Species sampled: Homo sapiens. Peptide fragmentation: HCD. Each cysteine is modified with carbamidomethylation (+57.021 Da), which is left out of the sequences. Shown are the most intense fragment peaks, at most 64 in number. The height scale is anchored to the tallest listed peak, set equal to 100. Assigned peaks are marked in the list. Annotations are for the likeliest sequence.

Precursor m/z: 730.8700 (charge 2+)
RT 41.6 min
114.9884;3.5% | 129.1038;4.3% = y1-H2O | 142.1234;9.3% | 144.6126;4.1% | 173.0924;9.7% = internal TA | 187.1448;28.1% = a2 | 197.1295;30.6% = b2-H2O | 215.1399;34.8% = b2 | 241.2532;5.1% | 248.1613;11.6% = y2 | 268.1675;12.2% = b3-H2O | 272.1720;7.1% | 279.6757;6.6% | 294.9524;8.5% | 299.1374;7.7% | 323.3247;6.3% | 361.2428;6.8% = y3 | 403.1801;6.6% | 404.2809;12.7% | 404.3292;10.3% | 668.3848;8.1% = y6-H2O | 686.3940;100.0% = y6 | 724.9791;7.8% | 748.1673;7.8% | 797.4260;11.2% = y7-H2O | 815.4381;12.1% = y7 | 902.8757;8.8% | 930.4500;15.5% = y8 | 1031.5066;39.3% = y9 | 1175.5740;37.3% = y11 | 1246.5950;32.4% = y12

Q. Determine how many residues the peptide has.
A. Peptide length = 14 residues.

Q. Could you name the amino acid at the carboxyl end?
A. The residue is lysine (K).

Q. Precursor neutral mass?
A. 1459.725 Da, i.e. (m/z − 1.00728) × 2.

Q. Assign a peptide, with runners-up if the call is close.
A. ITAGSTDEPPMLTK
ID confidence: 0.99